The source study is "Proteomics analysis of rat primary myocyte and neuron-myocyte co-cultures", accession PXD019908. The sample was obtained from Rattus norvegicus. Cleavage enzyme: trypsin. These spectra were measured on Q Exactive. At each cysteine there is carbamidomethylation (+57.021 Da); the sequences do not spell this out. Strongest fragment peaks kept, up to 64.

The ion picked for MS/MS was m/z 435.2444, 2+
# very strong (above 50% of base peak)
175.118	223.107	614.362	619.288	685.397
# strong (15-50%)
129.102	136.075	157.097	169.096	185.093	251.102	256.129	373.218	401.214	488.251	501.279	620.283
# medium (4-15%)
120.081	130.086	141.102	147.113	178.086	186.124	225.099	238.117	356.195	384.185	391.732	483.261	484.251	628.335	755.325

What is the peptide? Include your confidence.
SPALQPTR - 0.99

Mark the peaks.
685.397,y6
614.362,y5
175.118,y1
373.218,y3
501.279,y4
256.129,b3
157.097,a2
185.093,b2
169.096,int. PA
141.102,int. PA-CO
356.195,y3-NH3
484.251,y4-NH3
483.261,y4-H2O
238.117,b3-H2O
391.732,y7^2